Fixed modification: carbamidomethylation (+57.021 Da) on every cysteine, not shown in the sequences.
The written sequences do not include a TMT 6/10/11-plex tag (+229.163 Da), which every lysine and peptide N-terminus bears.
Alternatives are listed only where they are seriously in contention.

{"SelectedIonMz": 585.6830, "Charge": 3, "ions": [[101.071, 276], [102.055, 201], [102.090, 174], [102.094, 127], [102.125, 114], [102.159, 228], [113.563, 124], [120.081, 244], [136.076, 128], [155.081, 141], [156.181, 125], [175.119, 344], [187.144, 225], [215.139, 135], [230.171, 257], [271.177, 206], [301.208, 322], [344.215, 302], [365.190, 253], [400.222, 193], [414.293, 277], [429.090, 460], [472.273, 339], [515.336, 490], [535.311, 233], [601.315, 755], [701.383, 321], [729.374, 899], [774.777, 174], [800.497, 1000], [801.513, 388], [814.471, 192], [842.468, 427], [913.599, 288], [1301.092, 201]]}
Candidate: NQEQLLTLANILR
Match confidence: 99%
PTMs: only the fixed ones | Molecular formula: C74[13C]4H136N21[15N]O23 | Cleavages seen: 8 of 12 | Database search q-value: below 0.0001 | Taxon: Rattus norvegicus | Precursor neutral mass: 1754.027 Da | Order taken from the database: T7-A9, N10-L12
Annotated peaks: 101.071 -> Q immonium; 102.055 -> E immonium; 175.119 -> y1; 187.144 -> internal LT-CO; 215.139 -> internal LT; 230.171 -> intact tag; 271.177 -> y2-NH3; 344.215 -> b1; 400.222 -> internal TLAN; 472.273 -> b2; 515.336 -> y4; 601.315 -> b3; 701.383 -> a4; 729.374 -> b4; 800.497 -> y7; 842.468 -> b5; 913.599 -> y8

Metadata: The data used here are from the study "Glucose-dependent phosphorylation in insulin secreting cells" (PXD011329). The sample originates from Rattus norvegicus. Recorded for this sample: strain: INS-1E; material: cell lysate; medium: Krebs-Ringer bicarbonate HEPES buffer; multiplexed conditions: high glucose 16.7 mM and low glucose 2.5 mM at 5, 30 and 60 min. Proteins were proteolysed with trypsin. The spectra were recorded on LTQ Orbitrap Elite.